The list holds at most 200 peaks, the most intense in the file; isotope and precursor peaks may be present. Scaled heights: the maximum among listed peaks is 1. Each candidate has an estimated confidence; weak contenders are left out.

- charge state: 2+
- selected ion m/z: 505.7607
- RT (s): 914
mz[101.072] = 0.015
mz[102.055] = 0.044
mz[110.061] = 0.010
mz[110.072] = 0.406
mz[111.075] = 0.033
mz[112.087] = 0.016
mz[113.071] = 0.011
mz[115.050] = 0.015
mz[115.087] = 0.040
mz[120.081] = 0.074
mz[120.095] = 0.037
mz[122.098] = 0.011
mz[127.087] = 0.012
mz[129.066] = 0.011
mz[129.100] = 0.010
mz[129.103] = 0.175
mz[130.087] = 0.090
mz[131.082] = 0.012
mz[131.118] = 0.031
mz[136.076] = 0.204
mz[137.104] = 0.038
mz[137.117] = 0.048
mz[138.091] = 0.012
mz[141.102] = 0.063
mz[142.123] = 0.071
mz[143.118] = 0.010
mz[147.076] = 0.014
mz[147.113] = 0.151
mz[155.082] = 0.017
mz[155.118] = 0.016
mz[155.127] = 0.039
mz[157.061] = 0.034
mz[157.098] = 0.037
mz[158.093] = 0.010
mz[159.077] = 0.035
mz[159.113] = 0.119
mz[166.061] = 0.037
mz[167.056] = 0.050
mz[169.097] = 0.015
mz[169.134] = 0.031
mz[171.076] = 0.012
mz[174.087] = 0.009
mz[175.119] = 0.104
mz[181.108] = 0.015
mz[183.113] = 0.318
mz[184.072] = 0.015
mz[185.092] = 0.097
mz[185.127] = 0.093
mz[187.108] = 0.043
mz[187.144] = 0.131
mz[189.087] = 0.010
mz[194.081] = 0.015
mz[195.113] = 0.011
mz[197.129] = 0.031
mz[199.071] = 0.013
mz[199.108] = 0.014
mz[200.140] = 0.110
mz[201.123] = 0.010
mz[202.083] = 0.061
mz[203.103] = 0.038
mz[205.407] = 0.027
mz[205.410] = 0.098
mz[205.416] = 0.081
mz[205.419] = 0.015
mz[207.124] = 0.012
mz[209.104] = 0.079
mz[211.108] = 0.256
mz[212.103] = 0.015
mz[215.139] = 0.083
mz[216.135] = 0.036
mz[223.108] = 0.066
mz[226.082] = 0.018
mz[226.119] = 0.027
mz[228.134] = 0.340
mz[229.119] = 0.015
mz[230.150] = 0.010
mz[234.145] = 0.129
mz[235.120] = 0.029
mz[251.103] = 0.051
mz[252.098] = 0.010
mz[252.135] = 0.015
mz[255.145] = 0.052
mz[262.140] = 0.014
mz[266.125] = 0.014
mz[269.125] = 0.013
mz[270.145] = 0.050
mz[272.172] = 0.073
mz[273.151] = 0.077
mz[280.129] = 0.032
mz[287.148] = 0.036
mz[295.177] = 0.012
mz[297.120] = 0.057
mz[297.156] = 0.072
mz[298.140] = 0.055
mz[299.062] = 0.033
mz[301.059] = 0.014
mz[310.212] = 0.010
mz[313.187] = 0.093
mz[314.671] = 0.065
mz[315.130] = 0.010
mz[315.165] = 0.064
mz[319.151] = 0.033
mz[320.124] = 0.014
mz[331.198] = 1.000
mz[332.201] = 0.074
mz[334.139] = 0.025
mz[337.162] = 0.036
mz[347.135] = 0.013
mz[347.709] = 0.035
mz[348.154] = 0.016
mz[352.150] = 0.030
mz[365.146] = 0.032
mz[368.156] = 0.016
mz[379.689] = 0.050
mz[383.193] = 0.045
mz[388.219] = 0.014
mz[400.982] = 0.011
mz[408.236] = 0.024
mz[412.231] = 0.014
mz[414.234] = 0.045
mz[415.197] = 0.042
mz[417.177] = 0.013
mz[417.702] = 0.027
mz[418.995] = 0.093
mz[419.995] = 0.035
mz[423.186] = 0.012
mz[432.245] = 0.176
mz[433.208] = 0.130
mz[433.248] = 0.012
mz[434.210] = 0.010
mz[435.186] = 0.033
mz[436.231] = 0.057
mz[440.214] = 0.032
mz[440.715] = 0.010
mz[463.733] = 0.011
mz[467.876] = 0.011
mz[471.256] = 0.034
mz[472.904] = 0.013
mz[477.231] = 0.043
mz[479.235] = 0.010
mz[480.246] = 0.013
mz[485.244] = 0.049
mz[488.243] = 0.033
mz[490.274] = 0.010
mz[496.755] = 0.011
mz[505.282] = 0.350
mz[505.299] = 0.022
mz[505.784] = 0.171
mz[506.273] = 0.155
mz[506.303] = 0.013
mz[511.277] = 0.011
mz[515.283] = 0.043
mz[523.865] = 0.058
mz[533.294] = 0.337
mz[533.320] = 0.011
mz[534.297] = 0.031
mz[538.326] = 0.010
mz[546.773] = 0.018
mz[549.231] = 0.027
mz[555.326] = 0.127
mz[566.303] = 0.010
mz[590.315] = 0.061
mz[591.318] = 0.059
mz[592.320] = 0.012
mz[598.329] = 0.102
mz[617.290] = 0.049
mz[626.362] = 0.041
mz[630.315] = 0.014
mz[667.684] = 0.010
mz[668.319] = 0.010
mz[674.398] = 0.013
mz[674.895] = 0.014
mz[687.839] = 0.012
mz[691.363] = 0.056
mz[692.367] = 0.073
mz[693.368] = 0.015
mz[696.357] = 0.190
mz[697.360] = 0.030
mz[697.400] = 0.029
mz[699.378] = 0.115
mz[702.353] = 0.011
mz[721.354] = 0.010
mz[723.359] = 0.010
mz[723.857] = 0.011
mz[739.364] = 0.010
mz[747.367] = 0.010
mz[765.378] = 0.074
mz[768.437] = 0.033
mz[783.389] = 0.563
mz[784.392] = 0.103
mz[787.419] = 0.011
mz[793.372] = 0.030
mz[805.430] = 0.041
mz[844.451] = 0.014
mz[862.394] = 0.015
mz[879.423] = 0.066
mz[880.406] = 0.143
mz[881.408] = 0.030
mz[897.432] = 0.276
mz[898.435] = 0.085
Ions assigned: y1 = 147.11, y2 = 234.15, y3 = 331.20, y4 = 432.25, y5 = 533.29, y6 = 696.36, y7 = 783.39, y8 = 897.43, b2 = 228.13, b3 = 315.17, y1-H2O = 129.10, y1-NH3 = 130.09, y2-H2O = 216.14, y3-H2O = 313.19, y4-H2O = 414.23, y5-H2O = 515.28, y7-H2O = 765.38, y7-H2O²⁺ = 383.19, y8-H2O = 879.42, y8-NH3 = 880.41, y8-H2O²⁺ = 440.21, b2-NH3 = 211.11, b3-H2O = 297.16, b3-NH3 = 298.14, a2 = 200.14, prec-H2O²⁺ = 496.76, PS-CO internal = 157.10, NS-CO internal = 174.09, NS-H2O internal = 184.07, PS internal = 185.09, TP internal = 199.11, NS internal = 202.08, TT internal = 203.10, SY-CO internal = 223.11, SY internal = 251.10, SYT-H2O internal = 334.14, NSY-H2O internal = 347.14, SYT internal = 352.15, NSY internal = 365.15, imm. Y = 136.08, y3 M+1 = 332.20, y4 M+1 = 433.25, y8-H2O²⁺ M+1 = 440.72, y5 M+1 = 534.30, y6 M+1 = 697.36, y7 M+1 = 784.39, y8-NH3 M+1 = 881.41, y8 M+1 = 898.44
Candidates:
- LNSYTTPSK: confident
Calculated monoisotopic mass: 1009.5080 Da
Mass error: -1.2 ppm
Matched intensity: 48%
Cleavages seen: 8 of 8
Protein: DNA polymerase alpha subunit B (POLA2, Q14181)
Location: 110-118
Species: Homo sapiens
Precursor neutral mass: 1009.507 Da
Order not fixed by the main ion series: none

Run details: In terms of species, the sample is from Homo sapiens. Recorded for this sample: strain: HEK293; material: cells; method: SILAC labelling; fraction: 13. Peptide fragmentation: HCD.